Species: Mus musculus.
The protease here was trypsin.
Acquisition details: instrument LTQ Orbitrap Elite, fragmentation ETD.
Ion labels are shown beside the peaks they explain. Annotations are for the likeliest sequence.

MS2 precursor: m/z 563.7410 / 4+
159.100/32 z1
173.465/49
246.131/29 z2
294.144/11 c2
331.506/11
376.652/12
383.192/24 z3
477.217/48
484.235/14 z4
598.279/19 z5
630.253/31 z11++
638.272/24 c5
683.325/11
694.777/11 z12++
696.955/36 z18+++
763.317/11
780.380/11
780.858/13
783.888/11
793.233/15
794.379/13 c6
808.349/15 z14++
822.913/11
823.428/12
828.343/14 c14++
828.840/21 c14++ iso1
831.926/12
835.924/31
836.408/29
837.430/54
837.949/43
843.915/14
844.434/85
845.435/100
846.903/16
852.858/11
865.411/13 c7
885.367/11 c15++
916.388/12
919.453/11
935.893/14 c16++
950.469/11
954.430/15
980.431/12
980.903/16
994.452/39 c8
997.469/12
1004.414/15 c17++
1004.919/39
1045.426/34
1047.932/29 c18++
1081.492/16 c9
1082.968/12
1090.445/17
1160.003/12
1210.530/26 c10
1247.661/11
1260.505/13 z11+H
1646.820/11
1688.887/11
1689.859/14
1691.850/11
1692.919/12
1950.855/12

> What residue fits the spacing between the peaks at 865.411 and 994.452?
Subtraction gives 129.041, which matches the residue mass of glutamate (E) (129.043).

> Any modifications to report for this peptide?
Yes. Modification(s): carbamidomethylation on C11.

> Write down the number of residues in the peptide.
19 residues long.

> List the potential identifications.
{"FEEQSRAESEC(+57.02)PGMNTHSR": "almost certain, 99%"}

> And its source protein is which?
Microphthalmia-associated transcription factor (Mitf, Q08874), residues 199 to 217.

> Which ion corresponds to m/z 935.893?
The peak at m/z 935.893 belongs to c16++, i.e. the first 16 residues (FEEQSRAESECPGMNT), charge 2+.

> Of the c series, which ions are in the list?
c2, c5, c6, c7, c8, c9, c10, c14, c15, c16, c17 and c18.